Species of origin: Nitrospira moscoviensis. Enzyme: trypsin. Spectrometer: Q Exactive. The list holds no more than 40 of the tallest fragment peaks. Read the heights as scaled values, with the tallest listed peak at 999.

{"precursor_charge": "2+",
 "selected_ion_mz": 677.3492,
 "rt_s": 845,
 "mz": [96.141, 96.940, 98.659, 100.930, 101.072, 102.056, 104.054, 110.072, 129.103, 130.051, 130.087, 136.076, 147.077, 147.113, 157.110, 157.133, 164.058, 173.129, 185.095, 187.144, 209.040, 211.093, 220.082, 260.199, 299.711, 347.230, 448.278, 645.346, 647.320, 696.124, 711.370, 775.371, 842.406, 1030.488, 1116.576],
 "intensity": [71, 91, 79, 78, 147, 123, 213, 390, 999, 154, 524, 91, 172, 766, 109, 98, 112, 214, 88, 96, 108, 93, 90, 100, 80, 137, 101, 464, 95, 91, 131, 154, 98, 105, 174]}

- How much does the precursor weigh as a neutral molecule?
  Computed: 1352.684 Da. Method: (m/z − 1.00728) × 2.

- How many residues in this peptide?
  11 residues in total.

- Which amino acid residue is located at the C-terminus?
  K, lysine.

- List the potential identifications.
  * RM(ox)LTEQMTSLK [98%]

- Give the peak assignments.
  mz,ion
101.072,imm. Q
102.056,imm. E
104.054,imm. M
129.103,y1-H2O
130.087,y1-NH3
147.113,y1
260.199,y2
347.230,y3
448.278,y4
645.346,prec-CH4SO^2+
647.320,b5

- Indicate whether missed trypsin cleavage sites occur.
  Yes; the enzyme missed 1, after R1.

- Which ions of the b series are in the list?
  b5.

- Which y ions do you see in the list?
  y1, y2, y3 and y4.